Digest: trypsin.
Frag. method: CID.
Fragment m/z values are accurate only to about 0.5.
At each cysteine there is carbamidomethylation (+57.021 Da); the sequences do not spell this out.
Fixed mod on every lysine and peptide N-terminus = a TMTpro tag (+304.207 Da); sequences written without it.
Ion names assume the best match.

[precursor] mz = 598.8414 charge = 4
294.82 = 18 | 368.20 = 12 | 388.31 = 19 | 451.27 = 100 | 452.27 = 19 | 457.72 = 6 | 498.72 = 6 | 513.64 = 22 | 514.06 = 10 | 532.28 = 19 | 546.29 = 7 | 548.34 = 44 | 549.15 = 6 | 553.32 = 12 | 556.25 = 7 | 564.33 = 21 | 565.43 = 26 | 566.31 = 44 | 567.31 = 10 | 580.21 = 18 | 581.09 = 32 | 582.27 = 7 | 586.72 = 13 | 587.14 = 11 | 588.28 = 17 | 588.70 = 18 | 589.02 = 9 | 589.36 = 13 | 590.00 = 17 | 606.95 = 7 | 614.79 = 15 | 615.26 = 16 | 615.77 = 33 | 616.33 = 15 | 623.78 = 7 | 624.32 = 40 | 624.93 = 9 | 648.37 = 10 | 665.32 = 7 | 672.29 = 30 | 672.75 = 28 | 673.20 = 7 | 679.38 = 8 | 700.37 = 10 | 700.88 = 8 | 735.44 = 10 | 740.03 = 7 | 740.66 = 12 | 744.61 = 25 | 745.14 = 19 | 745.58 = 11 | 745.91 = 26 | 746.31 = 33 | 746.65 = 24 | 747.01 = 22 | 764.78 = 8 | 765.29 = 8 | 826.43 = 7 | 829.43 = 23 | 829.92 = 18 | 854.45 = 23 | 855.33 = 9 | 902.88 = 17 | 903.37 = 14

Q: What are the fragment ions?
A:
y1 451.27
y2 588.28
y3 735.44
b2 553.32
b4 854.45
b6++ 700.37
b8++ 829.43
a4 826.43
y1 M+1 452.27
b4 M+1 855.33

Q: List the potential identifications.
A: TFWDLKEEFHK, almost certain, 99%

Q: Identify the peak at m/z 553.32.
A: m/z 553.32 is b2: the first 2 residues (TF), charge 1+.

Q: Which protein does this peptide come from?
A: TRAF family member-associated NF-kappa-B activator (TANK, Q92844), residues 141 to 151.